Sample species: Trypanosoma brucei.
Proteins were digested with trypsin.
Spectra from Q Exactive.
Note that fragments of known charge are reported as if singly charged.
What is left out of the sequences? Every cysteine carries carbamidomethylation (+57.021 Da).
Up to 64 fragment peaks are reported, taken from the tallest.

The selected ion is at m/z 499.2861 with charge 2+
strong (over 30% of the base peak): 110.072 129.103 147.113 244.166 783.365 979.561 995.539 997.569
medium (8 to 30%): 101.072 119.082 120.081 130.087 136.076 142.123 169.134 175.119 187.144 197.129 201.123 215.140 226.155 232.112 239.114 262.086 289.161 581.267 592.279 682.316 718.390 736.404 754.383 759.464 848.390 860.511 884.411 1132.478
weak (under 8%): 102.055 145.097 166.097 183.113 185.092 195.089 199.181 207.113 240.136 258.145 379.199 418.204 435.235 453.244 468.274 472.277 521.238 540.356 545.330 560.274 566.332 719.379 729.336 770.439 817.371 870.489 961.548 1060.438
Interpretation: HTTIISTPK
Probability correct: 0.99
Other contenders: none
Molecular formula: C44H76N12O14; Theoretical neutral mass: 996.5604 Da; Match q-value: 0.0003; Protein's organism: Trypanosoma brucei; Measured neutral mass: 996.558 Da
Identified fragments: immonium H (110.072), precursor (997.569), y2 (244.166), y1-H2O (129.103), y1 (147.113), b2 (239.114), y1-NH3 (130.087), y8 (860.511), y7 (759.464), y2-H2O (226.155), b7-H2O (736.404), b4-H2O (435.235), b5 (566.332), b4 (453.244), y5 (545.330)